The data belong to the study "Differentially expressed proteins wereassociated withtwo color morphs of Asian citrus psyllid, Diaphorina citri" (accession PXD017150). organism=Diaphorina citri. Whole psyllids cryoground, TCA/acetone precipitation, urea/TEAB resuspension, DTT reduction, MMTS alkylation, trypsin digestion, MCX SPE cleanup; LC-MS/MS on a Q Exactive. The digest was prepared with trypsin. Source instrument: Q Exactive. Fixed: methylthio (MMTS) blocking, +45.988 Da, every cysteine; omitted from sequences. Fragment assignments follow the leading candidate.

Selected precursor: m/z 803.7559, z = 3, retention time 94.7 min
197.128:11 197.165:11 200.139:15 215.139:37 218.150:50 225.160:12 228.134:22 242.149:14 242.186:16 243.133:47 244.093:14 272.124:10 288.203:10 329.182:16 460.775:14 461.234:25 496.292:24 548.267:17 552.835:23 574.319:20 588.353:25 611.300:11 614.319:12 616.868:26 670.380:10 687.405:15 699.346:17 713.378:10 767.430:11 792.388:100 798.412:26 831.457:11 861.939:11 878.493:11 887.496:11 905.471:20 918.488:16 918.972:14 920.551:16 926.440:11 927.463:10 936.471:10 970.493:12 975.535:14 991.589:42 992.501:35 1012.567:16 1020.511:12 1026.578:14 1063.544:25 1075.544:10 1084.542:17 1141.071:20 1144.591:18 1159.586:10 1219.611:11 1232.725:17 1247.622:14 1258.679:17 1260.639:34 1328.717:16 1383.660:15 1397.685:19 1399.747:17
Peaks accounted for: no assignments
Candidates, best first: no peptide assigned
Observed mass: 2408.246 Da